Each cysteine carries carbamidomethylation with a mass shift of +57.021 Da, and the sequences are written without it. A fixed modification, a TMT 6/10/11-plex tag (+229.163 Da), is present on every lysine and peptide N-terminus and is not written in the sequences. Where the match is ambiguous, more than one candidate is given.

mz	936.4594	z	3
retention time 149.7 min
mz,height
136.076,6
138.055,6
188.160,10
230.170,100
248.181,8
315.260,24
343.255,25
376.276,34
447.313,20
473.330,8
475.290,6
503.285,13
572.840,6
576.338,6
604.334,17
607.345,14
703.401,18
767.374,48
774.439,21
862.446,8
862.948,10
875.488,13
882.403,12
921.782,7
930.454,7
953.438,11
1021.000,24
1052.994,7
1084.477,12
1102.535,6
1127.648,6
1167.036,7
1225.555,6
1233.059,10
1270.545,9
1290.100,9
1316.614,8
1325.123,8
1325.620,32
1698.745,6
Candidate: LCTVATLRETYGEMADCCAK
Confidence: 99%
Mods: only the fixed ones
Calculated monoisotopic mass: 2806.3528 Da
Cleavages seen: 15 of 19
Protein: Albumin (ALB, P02768)
Protein positions: 98-117
Protein's organism: Homo sapiens
Matched peaks:
* 136.08 = imm Y
* 230.17 = tag ion
* 315.26 = a1
* 343.26 = b1
* 376.28 = y1
* 447.31 = y2
* 475.29 = a2
* 503.29 = b2
* 572.84 = b8^2
* 576.34 = a3
* 604.33 = b3
* 607.35 = y3
* 703.40 = b4
* 767.37 = y4
* 774.44 = b5
* 862.45 = b13^2
* 862.95 = b13^2 13C
* 875.49 = b6
* 882.40 = y5
* 930.45 = prec-18^3
* 953.44 = y6
* 1021.00 = b16^2
* 1052.99 = y16^2
* 1084.48 = y7
* 1127.65 = b8-17
* 1233.06 = y19^2
* 1270.55 = y9

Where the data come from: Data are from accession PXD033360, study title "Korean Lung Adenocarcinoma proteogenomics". The analysed material came from Homo sapiens. The sample: material: lung tissue; clinical group: never-smoker lung adenocarcinoma without EGFR or ALK alteration; extract: tryptic peptides, high-pH reversed-phase fraction, global proteome; fraction: 4. The peptides come from proteins digested with trypsin. Instrument = Q Exactive; fragmentation = HCD.